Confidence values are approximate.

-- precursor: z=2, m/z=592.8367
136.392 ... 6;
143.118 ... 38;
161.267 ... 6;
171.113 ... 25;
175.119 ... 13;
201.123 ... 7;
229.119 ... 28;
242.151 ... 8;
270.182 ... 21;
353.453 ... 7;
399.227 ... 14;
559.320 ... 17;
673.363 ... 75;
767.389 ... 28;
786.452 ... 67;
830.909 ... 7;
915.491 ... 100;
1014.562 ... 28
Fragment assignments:
* 175.119 = y1+
* 559.320 = y5+
* 673.363 = y6+
* 786.452 = y7+
* 915.491 = y8+
* 1014.562 = y9+
* 171.113 = b2+
* 270.182 = b3+
* 399.227 = b4+
* 143.118 = a2+
* 201.123 = int. VE-CO
* 229.119 = int. VE
Proposed sequence: GLVEINADVVR, probability 0.99
Mods: none | Formula: C51H89N15O17 | Theoretical neutral mass: 1183.6561 Da | Mass error: +2.3 ppm | Intensity explained: 88% | Cleavages seen: 6 of 10 | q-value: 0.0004 | From protein: Acetyltransferase component of pyruvate dehydrogenase complex (BV898_04271, A0A1W0X2Z6) | Residues: 555-565 | Measured neutral mass: 1183.659 Da | Stretches of unproven order: G1-L2, A7-V10

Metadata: The study's record names Ramazzottius varieornatus and Hypsibius exemplaris. Two tardigrade species with different desiccation tolerance were compared by proteomics of their isolated storage cells, aiming to identify protein differences that could explain the tolerance disparity. Storage cells were isolated from starved adult animals of each species. Sample details: material: storage cells; treatment: starved 48 h. Enzyme: trypsin. Spectra were recorded on Orbitrap Exploris 480 using HCD fragmentation.